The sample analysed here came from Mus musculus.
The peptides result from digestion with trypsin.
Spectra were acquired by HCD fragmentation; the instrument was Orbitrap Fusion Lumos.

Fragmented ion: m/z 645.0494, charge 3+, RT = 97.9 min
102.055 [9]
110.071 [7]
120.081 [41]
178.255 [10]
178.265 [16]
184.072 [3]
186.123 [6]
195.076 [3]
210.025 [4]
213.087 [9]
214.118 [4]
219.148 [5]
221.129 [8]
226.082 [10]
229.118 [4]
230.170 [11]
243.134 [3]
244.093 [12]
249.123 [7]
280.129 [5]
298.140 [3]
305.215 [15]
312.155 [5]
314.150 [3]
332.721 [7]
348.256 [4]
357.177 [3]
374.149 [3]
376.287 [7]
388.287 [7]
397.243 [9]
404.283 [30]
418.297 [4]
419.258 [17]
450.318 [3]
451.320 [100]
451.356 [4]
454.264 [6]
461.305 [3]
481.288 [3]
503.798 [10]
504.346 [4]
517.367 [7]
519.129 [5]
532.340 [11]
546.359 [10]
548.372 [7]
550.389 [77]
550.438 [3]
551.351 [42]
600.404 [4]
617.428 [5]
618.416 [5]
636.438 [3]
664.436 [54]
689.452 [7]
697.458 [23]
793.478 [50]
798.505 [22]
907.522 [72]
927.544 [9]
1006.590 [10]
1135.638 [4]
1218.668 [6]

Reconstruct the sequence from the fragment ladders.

Precursor (3+) at m/z 645.0494: neutral mass 1932.126 Da.

The y series is read from the C-terminus and starts from water plus a proton (19.018):
y1 451.320: +432.302 = K(+304.21)
y2 550.389: +99.069 = V
y3 697.458: +147.069 = F
y4 798.505: +101.047 = T
y5 927.544: +129.039 = E
End of the y ladder to MH+: 1005.59 = a gap (residues unknown)

Beginning at a proton (1.007), read the b ions from the N-terminus:
b1 404.283: +403.276 = V with the terminal +304.21
b2 551.351: +147.068 = F
b3 664.436: +113.085 = L/I
b4 793.478: +129.042 = E
b5 907.522: +114.044 = N
b6 1006.590: +99.068 = V
b7 1135.638: +129.048 = E

The matching sequence is (+304.21)-VFLENVETFVK(+304.21), which has a calculated mass of 1932.122 Da. The ladders do not distinguish L from I.

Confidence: very high, 99%
Fragment annotation: 451.320 y1; 550.389 y2; 697.458 y3; 798.505 y4; 927.544 y5; 404.283 b1; 551.351 b2; 664.436 b3; 793.478 b4; 907.522 b5; 1006.590 b6; 1135.638 b7; 1218.668 b8-H2O; 376.287 a1; 636.438 a3; 186.123 internal-NV-CO; 214.118 internal-NV; 221.129 internal-TF-CO; 226.082 internal-EN-H2O; 229.118 internal-VE; 243.134 internal-LE; 244.093 internal-EN; 249.123 internal-TF; 357.177 internal-LEN; 102.055 E immonium; 120.081 F immonium; 305.215 whole tag